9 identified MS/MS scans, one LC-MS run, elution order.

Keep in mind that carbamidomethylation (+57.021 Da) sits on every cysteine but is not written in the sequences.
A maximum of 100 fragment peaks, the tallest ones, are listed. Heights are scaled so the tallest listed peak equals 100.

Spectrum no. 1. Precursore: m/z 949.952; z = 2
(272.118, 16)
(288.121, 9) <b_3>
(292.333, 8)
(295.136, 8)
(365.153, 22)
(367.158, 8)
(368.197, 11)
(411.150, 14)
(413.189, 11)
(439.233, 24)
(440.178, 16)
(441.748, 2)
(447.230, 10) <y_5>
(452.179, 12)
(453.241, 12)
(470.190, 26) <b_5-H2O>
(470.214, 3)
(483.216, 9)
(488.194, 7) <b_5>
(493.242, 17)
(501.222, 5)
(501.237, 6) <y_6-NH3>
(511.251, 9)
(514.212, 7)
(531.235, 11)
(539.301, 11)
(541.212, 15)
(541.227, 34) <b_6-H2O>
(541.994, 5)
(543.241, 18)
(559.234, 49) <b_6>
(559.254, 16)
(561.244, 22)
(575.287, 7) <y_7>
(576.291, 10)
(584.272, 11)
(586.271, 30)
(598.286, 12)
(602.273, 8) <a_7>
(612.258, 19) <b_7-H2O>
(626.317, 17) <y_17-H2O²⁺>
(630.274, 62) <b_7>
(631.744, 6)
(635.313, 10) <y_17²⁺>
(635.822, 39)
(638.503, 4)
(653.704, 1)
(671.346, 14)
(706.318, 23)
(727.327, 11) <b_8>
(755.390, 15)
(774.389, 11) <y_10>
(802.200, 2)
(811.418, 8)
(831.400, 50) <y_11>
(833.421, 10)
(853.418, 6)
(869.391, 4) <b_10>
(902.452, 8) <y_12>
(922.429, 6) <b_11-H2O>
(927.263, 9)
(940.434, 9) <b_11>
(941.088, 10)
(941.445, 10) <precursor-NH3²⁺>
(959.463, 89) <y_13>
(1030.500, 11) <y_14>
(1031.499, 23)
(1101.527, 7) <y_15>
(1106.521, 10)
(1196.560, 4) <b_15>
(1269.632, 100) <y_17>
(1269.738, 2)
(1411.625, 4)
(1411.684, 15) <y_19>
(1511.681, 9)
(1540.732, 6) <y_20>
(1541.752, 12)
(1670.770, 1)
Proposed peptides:
- SAEAEAAPAAAGAGAGAGAGSAGR (0.99)

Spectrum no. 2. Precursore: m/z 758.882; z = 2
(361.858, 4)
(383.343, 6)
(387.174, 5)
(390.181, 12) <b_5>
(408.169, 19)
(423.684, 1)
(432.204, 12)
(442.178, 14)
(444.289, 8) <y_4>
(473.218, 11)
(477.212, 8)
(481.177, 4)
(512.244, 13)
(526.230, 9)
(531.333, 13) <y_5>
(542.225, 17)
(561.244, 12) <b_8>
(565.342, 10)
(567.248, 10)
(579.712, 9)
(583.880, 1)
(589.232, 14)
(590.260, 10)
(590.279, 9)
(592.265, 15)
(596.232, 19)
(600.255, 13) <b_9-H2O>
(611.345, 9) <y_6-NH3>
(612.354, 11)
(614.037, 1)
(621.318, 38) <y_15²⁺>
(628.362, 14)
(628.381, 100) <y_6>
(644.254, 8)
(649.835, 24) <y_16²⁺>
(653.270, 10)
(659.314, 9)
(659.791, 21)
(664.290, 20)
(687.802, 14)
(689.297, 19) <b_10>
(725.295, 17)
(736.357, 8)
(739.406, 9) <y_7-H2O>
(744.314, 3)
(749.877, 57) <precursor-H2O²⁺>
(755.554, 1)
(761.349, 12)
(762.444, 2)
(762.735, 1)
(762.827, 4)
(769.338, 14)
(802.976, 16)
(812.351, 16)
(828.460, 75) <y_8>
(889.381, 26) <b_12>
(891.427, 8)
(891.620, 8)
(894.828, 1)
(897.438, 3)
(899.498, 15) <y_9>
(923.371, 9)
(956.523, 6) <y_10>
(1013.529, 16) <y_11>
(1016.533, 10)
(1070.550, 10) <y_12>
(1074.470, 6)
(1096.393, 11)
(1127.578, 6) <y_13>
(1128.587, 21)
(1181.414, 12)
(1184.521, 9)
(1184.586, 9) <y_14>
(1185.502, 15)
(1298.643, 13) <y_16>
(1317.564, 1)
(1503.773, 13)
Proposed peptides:
- FAGGGGGGGAAEPSAVVR (0.99)

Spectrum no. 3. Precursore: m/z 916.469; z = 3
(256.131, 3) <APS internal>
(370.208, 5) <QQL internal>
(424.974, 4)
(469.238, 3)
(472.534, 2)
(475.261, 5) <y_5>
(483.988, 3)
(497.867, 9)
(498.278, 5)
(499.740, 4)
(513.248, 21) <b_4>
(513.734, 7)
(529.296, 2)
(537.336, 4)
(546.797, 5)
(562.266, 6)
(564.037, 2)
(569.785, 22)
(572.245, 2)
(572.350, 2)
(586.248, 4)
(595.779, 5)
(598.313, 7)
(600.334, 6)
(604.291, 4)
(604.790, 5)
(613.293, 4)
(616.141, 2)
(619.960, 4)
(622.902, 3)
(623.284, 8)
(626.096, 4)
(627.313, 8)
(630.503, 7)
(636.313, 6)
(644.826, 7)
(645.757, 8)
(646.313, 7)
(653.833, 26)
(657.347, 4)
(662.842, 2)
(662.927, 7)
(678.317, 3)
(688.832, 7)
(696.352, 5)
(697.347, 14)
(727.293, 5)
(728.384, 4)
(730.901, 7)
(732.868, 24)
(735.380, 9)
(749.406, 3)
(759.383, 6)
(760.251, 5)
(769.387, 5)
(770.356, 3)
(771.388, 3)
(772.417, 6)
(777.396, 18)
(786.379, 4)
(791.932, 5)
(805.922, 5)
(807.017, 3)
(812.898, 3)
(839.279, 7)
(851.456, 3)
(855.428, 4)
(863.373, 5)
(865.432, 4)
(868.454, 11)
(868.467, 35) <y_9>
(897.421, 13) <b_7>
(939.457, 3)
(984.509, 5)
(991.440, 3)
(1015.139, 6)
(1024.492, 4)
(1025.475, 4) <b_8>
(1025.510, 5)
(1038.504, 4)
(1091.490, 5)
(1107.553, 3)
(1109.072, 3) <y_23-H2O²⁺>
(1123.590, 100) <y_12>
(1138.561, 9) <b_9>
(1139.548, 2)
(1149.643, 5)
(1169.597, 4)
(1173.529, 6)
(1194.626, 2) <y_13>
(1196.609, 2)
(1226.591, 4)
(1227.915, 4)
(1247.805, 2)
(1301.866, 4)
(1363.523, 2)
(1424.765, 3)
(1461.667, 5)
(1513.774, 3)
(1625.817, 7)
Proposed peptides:
- QQQQQQQQLSVSAAAPSAPPAQAASAR (0.90)

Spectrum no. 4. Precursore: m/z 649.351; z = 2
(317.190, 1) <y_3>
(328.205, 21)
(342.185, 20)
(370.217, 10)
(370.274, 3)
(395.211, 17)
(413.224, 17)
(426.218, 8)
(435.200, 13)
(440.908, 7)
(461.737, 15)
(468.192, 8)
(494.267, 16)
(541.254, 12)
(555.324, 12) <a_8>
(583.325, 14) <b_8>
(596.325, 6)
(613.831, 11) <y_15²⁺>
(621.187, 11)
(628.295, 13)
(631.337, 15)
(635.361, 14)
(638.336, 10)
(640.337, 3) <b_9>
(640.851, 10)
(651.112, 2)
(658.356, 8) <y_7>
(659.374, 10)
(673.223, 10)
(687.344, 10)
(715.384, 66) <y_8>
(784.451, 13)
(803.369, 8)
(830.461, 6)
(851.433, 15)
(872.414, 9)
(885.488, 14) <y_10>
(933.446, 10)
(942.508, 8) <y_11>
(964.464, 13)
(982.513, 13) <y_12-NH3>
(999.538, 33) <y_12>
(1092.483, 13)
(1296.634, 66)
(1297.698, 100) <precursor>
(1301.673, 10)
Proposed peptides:
- AGGLGGGLGGGNIAAR (0.90)

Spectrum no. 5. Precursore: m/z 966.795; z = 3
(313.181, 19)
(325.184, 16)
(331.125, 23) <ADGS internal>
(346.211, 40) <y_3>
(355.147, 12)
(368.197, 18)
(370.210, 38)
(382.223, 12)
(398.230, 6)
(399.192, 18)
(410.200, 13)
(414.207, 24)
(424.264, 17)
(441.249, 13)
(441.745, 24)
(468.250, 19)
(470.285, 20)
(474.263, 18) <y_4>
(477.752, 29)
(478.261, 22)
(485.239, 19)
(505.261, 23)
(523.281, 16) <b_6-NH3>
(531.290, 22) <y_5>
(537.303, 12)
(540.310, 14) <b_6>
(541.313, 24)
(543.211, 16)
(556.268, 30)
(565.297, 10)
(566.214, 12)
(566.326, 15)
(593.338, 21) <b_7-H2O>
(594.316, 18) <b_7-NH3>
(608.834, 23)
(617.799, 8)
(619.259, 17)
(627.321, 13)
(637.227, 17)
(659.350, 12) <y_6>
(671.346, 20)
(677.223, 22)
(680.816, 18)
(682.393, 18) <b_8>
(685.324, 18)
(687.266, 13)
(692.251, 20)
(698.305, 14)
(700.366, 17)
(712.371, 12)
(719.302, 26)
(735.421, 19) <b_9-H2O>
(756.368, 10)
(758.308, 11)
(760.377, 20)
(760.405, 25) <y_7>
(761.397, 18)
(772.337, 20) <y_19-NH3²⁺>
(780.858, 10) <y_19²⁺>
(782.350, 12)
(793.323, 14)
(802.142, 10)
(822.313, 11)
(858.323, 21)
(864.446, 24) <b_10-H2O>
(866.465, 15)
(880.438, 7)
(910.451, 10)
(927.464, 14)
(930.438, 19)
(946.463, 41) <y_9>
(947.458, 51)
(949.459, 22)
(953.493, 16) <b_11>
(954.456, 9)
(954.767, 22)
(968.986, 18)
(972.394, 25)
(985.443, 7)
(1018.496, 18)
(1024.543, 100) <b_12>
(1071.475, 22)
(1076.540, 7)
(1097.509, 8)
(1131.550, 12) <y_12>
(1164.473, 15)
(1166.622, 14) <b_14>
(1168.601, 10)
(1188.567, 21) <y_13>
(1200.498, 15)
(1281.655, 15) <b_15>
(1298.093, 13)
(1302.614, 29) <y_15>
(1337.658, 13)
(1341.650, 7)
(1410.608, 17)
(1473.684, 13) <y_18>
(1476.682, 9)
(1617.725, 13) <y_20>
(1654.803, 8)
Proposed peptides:
- QLVGAAAAAEAAAADGSGGGGGGGGAGETQGQAKQ (0.99)

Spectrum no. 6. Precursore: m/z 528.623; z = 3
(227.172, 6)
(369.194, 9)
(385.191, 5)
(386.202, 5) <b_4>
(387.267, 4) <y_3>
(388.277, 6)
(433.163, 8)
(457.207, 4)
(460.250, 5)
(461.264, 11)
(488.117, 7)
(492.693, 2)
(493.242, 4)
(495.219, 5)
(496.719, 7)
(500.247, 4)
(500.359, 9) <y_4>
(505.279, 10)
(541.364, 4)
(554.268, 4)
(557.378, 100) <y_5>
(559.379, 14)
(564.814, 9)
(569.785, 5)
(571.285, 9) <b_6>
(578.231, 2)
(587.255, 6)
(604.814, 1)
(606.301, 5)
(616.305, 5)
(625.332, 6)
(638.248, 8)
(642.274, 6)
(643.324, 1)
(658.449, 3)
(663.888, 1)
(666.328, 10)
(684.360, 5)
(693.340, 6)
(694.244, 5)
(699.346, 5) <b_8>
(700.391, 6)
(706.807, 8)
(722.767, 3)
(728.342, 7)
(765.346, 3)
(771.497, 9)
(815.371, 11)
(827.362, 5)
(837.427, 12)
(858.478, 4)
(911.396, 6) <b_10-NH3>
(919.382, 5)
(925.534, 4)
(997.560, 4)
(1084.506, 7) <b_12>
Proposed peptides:
- SLGQGQAGDNVGLLVR (0.90)

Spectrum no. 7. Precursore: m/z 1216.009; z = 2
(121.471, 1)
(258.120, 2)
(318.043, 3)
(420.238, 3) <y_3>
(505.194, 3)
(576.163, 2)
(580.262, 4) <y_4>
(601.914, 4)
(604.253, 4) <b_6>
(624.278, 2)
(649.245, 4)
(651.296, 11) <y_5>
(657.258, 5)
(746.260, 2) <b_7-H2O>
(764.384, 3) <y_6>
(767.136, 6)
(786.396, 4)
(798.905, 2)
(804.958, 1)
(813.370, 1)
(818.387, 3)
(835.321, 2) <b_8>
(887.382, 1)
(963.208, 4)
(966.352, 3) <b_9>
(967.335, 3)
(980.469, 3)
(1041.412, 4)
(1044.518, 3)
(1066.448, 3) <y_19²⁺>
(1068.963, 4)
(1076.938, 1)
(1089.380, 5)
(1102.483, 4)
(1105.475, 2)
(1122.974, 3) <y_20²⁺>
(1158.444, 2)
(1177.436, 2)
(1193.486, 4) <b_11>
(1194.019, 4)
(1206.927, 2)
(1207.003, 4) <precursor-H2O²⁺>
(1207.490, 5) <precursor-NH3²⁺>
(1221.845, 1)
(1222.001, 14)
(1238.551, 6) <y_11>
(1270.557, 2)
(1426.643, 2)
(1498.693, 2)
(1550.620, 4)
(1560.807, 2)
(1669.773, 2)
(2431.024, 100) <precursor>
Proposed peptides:
- EGICGSCAMNIDGSNTLACLCK (0.90)

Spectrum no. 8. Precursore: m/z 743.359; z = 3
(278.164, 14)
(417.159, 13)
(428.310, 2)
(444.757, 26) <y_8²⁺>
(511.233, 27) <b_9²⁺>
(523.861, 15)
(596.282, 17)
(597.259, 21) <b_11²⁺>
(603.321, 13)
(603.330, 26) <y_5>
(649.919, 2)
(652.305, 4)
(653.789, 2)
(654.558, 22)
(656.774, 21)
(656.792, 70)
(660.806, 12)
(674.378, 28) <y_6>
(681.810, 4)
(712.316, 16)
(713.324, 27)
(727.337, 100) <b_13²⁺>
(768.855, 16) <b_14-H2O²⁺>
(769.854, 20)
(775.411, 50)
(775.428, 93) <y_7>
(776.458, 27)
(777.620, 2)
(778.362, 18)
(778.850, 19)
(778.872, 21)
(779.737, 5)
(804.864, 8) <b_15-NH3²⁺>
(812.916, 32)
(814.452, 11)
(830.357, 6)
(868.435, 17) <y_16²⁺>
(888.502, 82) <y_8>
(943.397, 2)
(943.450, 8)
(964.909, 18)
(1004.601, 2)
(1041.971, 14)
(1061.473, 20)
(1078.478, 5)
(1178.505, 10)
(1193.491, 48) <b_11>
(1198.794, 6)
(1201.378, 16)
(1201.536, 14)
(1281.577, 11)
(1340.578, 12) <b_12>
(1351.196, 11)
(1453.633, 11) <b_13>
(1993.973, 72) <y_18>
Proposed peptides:
- SFEELDKDGDGFITAEDLVK (0.90)

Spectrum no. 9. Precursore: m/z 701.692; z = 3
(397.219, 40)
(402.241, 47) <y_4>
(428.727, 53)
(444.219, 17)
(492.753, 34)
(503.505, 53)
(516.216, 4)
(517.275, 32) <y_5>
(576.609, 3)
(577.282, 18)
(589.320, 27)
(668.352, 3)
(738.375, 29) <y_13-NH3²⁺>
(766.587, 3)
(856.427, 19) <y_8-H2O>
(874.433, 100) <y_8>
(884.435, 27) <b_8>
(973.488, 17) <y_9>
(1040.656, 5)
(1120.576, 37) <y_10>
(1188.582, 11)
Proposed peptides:
- AKENAPCLVFVDEIDAVGR (0.90)

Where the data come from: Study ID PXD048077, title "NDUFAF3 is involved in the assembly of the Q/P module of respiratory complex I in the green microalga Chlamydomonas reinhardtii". Origin (species): Chlamydomonas reinhardtii. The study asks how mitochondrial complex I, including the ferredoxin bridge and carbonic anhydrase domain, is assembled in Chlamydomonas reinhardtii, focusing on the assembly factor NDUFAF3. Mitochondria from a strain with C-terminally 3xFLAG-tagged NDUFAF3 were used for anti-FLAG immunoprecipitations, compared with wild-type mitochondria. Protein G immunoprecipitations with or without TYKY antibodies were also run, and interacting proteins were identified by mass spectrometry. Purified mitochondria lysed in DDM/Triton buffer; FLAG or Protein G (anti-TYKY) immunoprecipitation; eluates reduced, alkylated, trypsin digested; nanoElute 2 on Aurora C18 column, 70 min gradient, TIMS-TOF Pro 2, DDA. Peptides were produced with trypsin as the protease. The instrument used was Q Exactive.